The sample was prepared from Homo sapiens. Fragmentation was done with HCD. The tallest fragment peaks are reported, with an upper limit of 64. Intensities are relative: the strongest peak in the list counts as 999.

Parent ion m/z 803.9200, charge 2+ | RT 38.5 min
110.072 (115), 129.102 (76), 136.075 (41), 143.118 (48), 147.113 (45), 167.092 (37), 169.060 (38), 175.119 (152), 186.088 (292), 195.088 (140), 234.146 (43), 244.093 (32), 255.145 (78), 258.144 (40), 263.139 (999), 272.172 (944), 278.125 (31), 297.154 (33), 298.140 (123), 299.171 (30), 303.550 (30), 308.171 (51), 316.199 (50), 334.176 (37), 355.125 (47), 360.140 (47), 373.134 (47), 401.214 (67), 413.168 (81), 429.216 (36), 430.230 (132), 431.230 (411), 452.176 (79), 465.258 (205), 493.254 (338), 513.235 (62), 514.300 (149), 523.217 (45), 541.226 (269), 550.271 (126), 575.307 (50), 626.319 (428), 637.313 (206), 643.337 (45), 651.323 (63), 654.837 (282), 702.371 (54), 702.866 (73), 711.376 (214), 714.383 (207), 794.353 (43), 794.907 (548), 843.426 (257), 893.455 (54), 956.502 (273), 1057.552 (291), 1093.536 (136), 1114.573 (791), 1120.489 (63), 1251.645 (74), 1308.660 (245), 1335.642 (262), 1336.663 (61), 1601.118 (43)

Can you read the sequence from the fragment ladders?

Precursor (2+) at m/z 803.9200: neutral mass 1605.825 Da.

The y ions, taken from the C-terminus, build up from water plus a proton (19.018):
y1 175.119: +156.101 = R
y2 272.172: +97.053 = P
y3 401.214: +129.042 = E
y4 514.300: +113.086 = L/I
y5 643.337: +129.037 = E
y6 714.383: +71.046 = A
y7 843.426: +129.043 = E
y8 956.502: +113.076 = L/I
y9 1057.552: +101.050 = T
y10 1114.573: +57.021 = G
y11 1251.645: +137.072 = H
y12 1308.660: +57.015 = G
Taking the last y ion from MH+ leaves 298.17 = unidentified residues

b series from the N-terminal end, starting value H+ (1.007):
b2 186.088: +185.081 = possibly A + N, or G + Q
b3 299.171: +113.083 = L/I
b5 493.254: +194.083 = possibly G + H
b6 550.271: +57.017 = G
b7 651.323: +101.052 = T
b9 893.455: +242.132 = possibly E + L/I, or K + N
b11 1093.536: +200.081 = possibly A + E

So far the sequence reads [185.081]LGHGTLEAELEPR, with masses in place of the unread parts. L = Leu or Ile.

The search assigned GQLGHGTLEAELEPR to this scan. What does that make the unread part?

- GQ: calculated 185.080, observed 185.081
Peptide mass: 1605.811 Da (calculated).

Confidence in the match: 90%
Peak assignments:
- y2, 272.172
- y10, 1114.573
- prec-H2O++, 794.907
- y11++, 626.319
- b5, 493.254
- b2, 186.088
- y9, 1057.552
- y12++, 654.837
- y8, 956.502
- b13, 1335.642
- y7, 843.426
- y12, 1308.660
- y13++, 711.376
- y6, 714.383
- a5, 465.258
- y1, 175.119
- y4, 514.300
- GH internal, 195.088
- b11, 1093.536
- b6, 550.271
- immonium H, 110.072
- y2-NH3, 255.145
- y11, 1251.645
- y13-NH3++, 702.866
- y3, 401.214
- b7, 651.323
- b9, 893.455
- y13-H2O++, 702.371
- LGH internal, 308.171
- y5, 643.337
- b2-NH3, 169.060
- GH-CO internal, 167.092
- b3, 299.171